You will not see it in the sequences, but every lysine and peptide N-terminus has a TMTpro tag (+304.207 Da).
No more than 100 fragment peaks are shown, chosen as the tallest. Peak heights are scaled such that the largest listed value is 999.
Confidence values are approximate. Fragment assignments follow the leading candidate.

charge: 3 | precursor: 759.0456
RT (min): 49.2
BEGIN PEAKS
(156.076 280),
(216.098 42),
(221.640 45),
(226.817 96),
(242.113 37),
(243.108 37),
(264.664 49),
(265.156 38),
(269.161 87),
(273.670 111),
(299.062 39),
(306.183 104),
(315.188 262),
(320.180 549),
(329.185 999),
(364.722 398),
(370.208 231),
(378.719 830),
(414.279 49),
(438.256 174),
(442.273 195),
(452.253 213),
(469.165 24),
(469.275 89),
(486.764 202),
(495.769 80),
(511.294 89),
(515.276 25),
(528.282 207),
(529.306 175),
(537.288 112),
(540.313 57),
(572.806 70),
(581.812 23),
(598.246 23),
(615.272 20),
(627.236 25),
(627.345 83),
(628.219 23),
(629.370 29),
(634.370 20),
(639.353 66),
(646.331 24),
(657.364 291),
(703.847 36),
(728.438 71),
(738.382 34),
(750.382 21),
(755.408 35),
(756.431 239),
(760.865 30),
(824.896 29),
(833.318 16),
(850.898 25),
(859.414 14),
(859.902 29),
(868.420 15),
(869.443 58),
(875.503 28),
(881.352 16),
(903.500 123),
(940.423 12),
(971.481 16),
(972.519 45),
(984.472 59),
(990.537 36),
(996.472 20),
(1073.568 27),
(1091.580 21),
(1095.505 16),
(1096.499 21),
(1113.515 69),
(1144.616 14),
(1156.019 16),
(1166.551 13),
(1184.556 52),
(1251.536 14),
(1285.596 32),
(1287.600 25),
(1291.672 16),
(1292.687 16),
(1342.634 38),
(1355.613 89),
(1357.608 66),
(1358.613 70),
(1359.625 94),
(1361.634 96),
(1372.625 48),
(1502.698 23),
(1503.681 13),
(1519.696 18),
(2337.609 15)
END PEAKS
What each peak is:
156.08: y1 +H
269.16: y2 +I
370.21: y3 +T
469.28: y4 +V
540.31: y5 +A
627.35: y6 +S
755.41: y7 +Q
869.44: y8 +N
984.47: y9 +D
1113.52: y10 +E
1184.56: y11 +A
1285.60: y12 +T
1372.63: y13 +S
1519.70: y14 +F
442.27: b1 +H
221.64: b1++
529.31: b2 +S
265.16: b2++
657.36: b3 +Q
329.19: b3++
756.43: b4 +V
378.72: b4++
903.50: b5 +F
452.25: b5++
990.54: b6 +S
495.77: b6++
1091.58: b7 +T
581.81: b8++ +A
646.33: b9++ +E
703.85: b10++ +D
760.87: b11++ +N
824.90: b12++ +Q
868.42: b13++ +S
738.38: y7-NH3
1095.51: y10-H2O
1096.50: y10-NH3
1166.55: y11-H2O
1355.61: y13-NH3
511.29: b2-H2O
639.35: b3-H2O
320.18: b3-H2O++
972.52: b6-H2O
486.76: b6-H2O++
1073.57: b7-H2O
537.29: b7-H2O++
572.81: b8-H2O++
859.41: b13-H2O++
859.90: b13-NH3++
414.28: a1
629.37: a3
728.44: a4
875.50: a5
216.10: SQ internal
243.11: NQ internal
Interpretation: HSQVFSTAEDNQSAVTIH, 99%
Modified residues: only the fixed ones
Molecular formula: C91[13C]7H152N26[15N]2O34
Precursor mass error: -2.3 ppm
Bond coverage: 17 of 17
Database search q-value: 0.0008
Neutral mass: 2274.115 Da
Stretches of unproven order: none

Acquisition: The proteins were cleaved with trypsin. The instrument used was Orbitrap Fusion Lumos.